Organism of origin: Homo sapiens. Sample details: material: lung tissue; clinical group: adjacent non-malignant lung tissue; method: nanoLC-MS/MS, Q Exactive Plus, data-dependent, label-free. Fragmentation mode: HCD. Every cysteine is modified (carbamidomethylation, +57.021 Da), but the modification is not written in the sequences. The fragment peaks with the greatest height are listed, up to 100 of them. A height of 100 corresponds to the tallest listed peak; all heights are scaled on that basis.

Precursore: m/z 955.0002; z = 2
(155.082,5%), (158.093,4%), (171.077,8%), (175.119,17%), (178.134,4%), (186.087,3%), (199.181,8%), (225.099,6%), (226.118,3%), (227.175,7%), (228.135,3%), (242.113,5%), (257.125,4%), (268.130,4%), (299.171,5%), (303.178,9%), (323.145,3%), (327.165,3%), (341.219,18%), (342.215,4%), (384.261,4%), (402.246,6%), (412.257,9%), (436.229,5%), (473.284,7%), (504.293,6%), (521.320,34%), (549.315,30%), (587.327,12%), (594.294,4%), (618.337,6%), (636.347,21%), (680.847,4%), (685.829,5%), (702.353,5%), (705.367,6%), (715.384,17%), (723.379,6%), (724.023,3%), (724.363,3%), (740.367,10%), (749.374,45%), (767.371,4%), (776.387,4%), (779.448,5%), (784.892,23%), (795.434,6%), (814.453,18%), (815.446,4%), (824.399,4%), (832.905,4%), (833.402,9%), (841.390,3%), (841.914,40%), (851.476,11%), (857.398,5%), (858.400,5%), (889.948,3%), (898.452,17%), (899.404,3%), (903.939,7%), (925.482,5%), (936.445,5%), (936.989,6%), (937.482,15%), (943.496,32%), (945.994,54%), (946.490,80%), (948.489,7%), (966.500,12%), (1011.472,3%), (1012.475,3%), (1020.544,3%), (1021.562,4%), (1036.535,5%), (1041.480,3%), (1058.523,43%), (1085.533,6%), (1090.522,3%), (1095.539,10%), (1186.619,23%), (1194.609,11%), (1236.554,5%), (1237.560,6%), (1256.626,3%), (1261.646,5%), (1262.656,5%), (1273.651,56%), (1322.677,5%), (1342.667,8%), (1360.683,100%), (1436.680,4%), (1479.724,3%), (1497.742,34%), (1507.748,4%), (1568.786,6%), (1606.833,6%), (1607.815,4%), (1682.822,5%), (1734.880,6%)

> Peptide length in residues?
17 residues.

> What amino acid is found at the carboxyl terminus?
Arginine (R).

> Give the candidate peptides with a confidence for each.
LLNAHSSKDEVQNAVQR [0.99]

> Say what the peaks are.
| m/z | ion |
|---|---|
| 1360.683 | y12 |
| 946.490 | prec-NH3²⁺ |
| 1273.651 | y11 |
| 945.994 | prec-H2O²⁺ |
| 749.374 | y13²⁺ |
| 1058.523 | y9 |
| 841.914 | y15²⁺ |
| 1497.742 | y13 |
| 521.320 | a5 |
| 943.496 | y8 |
| 549.315 | b5 |
| 1186.619 | y10 |
| 784.892 | y14²⁺ |
| 636.347 | b6 |
| 341.219 | b3 |
| 814.453 | y7 |
| 715.384 | y6 |
| 175.119 | y1 |
| 898.452 | y16²⁺ |
| 966.500 | b9 |
| 587.327 | y5 |
| 851.476 | b8 |
| 1194.609 | b11 |
| 1095.539 | b10 |
| 740.367 | y13-H2O²⁺ |
| 303.178 | y2 |
| 412.257 | b4 |
| 833.402 | y15-NH3²⁺ |
| 1342.667 | y12-H2O |
| 199.181 | a2 |
| 227.175 | b2 |
| 473.284 | y4 |
| 948.489 | b9-H2O |
| 1606.833 | b15 |
| 618.337 | b6-H2O |
| 1568.786 | y14 |
| 1734.880 | b16 |
| 402.246 | y3 |
| 225.099 | internal-HS |
| 723.379 | b7 |
| 705.367 | b7-H2O |
| 1682.822 | y15 |
| 925.482 | y8-H2O |
| 1322.677 | b12 |
| 299.171 | internal-LNA |
| 436.229 | internal-LNAH |
| 1507.748 | b14 |
| 158.093 | y1-NH3 |
| 832.905 | y15-H2O²⁺ |
| 680.847 | y12²⁺ |
| 776.387 | y14-NH3²⁺ |
| 384.261 | a4 |
| 186.087 | internal-NA |
| 228.135 | internal-LN |
| 323.145 | internal-NAH |
| 889.948 | y16-NH3²⁺ |
| 1479.724 | y13-H2O |
| 1256.626 | y11-NH3 |

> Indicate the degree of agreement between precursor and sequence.
Against the calculated m/z of 954.9979, the error is +2.4 ppm.